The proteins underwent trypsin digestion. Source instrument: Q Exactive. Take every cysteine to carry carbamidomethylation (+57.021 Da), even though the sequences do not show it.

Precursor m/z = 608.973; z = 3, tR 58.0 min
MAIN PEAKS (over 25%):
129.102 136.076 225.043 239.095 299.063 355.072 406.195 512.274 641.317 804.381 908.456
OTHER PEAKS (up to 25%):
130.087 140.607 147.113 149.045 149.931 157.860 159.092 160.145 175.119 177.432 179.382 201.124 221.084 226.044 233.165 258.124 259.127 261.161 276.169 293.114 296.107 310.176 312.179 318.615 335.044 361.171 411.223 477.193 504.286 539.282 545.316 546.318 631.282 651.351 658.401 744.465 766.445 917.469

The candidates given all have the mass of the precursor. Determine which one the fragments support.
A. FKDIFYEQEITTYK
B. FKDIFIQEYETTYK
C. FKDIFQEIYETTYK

Best fit: C

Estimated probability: 99%
Explained peaks:
129.102: y1-H2O
130.087: y1-NH3
136.076: immonium Y
147.113: y1
276.169: b2
310.176: y2
411.223: y3
504.286: b4
512.274: y4
641.317: y5
651.351: b5
804.381: y6
908.456: b7
917.469: y7